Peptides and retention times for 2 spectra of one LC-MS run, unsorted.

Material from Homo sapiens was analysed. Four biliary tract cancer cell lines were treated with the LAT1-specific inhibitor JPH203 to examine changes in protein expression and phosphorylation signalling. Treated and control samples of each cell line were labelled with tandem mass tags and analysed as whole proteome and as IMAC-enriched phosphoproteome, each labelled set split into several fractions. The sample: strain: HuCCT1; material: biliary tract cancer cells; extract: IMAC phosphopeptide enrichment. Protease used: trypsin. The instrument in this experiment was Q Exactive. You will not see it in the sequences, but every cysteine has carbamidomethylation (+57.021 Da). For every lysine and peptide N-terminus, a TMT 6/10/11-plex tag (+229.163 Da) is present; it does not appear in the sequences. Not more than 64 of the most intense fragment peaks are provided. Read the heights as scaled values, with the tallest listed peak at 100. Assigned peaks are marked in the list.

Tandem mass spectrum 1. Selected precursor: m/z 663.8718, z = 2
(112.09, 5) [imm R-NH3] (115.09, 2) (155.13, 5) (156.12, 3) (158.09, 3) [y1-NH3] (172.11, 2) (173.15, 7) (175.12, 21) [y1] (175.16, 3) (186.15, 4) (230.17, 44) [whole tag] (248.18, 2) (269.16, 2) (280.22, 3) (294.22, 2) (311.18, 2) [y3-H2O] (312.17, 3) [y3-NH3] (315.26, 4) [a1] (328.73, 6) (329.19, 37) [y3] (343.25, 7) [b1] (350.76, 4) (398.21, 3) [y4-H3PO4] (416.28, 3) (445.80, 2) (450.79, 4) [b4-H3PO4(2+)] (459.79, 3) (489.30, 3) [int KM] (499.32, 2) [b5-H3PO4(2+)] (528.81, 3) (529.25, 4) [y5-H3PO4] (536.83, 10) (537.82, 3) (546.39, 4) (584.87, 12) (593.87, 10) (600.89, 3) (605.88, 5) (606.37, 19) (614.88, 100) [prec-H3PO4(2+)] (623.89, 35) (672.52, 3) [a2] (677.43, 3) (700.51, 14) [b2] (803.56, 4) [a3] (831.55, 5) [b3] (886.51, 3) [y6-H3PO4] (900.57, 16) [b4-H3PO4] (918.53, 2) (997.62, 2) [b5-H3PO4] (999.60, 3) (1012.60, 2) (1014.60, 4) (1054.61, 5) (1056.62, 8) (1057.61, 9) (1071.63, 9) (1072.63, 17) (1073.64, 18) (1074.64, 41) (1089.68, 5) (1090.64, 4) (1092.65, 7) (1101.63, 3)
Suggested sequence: LKMS[Phospho]PGR [firm, 99%]
Retention time: 50.3 min

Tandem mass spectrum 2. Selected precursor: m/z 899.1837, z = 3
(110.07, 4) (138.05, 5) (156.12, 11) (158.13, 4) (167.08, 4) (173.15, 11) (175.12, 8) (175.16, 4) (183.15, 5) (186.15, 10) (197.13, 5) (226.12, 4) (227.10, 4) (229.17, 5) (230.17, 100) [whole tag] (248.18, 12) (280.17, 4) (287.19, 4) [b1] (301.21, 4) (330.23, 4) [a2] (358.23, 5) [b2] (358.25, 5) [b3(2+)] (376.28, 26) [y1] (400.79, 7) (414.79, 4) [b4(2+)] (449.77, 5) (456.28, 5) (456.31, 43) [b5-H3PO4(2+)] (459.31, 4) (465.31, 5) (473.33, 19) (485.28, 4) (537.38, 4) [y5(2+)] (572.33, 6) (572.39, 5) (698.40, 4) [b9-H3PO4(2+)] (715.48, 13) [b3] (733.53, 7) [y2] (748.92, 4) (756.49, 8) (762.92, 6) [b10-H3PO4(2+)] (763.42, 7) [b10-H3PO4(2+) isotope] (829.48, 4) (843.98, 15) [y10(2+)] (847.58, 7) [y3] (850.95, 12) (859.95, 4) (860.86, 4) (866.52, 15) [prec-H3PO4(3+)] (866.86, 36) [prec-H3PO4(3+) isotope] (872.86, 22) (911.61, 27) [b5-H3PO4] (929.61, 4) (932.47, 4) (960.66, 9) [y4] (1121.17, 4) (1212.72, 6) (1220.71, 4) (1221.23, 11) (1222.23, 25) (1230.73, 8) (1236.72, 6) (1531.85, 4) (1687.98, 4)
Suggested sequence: GAKLT[Phospho]PEEEEILNKK [firm, 99%]
Retention time: 74.4 min